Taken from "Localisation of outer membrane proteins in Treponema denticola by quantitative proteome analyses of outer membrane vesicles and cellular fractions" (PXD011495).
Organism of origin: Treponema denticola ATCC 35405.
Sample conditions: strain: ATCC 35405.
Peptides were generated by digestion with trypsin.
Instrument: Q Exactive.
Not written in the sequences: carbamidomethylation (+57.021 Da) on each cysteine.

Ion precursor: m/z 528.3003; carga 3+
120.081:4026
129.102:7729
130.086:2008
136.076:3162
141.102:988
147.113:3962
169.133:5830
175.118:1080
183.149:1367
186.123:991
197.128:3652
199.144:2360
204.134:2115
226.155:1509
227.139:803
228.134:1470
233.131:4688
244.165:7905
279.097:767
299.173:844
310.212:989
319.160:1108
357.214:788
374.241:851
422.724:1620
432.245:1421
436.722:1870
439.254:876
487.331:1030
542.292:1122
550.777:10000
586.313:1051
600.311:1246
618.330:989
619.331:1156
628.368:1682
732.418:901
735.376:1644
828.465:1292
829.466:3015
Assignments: y1 +K at 147.113; y2 +G at 204.134; y3 +D at 319.160; y4 +L at 432.245; y6 +PV at 628.368; b2 +GK at 186.123; y1-H2O at 129.102; y1-NH3 at 130.086
Best hit: GKPVIEMLSPVLDGK
Est. probability: 0.90
Alternative assignments: n/a
Monoisotopic mass: 1581.8800 Da; Error: -0.6 ppm; Matched intensity: 23%; From protein: BNR domain protein (TDE_2709, Q73J67); Position in protein: 366-380; Taxon: Treponema denticola; Measured neutral mass: 1581.879 Da; Residues the ladder does not order: G1-K2, P3-S9, P10-V11